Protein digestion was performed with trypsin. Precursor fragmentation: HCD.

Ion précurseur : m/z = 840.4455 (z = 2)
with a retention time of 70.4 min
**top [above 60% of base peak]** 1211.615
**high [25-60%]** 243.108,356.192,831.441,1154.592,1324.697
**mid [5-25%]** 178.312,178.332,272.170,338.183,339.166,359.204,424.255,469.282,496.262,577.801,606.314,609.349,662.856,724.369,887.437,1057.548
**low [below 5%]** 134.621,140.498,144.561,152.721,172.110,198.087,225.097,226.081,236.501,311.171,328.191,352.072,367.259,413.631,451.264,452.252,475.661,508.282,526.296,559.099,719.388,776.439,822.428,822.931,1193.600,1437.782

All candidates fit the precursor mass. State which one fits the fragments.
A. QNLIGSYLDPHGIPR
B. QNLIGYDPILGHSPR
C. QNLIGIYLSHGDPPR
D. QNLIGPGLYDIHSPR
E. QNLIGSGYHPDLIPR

Option D, QNLIGPGLYDIHSPR. Count of matched b and y ions: 13 for A, 15 for B, 13 for C, 19 for D and 13 for E.

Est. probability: 99%
Marked peaks:
* 272.170 = y(2)
* 359.204 = y(3)
* 496.262 = y(4)
* 609.349 = y(5)
* 724.369 = y(6)
* 887.437 = y(7)
* 1057.548 = y(9)
* 1154.592 = y(10)
* 577.801 = y(10)++
* 1211.615 = y(11)
* 606.314 = y(11)++
* 1324.697 = y(12)
* 662.856 = y(12)++
* 1437.782 = y(13)
* 719.388 = y(13)++
* 243.108 = b(2)
* 356.192 = b(3)
* 469.282 = b(4)
* 526.296 = b(5)
* 1193.600 = y(11)-H2O
* 225.097 = b(2)-H2O
* 226.081 = b(2)-NH3
* 338.183 = b(3)-H2O
* 339.166 = b(3)-NH3
* 451.264 = b(4)-H2O
* 452.252 = b(4)-NH3
* 508.282 = b(5)-H2O
* 776.439 = b(8)-NH3
* 328.191 = a(3)
* 831.441 = prec-H2O++